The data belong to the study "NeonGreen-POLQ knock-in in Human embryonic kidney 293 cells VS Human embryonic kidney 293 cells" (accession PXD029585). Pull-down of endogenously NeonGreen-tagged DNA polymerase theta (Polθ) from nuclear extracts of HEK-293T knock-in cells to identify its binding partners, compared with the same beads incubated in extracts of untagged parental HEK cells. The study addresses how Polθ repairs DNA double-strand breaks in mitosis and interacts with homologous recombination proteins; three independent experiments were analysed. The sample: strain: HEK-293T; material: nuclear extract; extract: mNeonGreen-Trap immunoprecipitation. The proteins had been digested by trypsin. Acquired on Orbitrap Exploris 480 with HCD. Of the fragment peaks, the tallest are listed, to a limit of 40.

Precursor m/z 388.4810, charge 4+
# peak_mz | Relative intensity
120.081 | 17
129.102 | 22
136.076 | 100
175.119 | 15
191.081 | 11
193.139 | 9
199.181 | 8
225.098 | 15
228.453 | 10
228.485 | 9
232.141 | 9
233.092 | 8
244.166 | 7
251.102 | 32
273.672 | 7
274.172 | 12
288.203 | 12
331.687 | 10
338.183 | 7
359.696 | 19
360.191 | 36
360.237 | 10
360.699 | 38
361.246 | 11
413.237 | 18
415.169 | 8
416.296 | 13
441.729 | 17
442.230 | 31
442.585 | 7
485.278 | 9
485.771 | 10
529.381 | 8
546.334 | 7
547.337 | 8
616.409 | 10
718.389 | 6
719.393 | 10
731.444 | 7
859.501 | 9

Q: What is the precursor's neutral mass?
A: Subtract 1.00728 from the m/z and multiply the result by 4: 1549.895 Da.

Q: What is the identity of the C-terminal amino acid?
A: Arginine, symbol R.

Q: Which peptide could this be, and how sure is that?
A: ILSHLQQDSLKLR
Confidence in the match: 99%
Could also be: none

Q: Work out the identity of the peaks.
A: y1 175.119, y2 288.203, y3 416.296, y4 529.381, y5 616.409, y6 731.444, y7 859.501, y10+++ 413.237, y8-H2O++ 485.278, y8-NH3++ 485.771, b5-H2O 546.334, b5-H2O++ 273.672, a2 199.181, internal LSH 338.183

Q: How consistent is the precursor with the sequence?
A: Error in ppm: +0.6 (calculated m/z 388.4808).

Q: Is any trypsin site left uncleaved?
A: Count: 1. Location: after K11.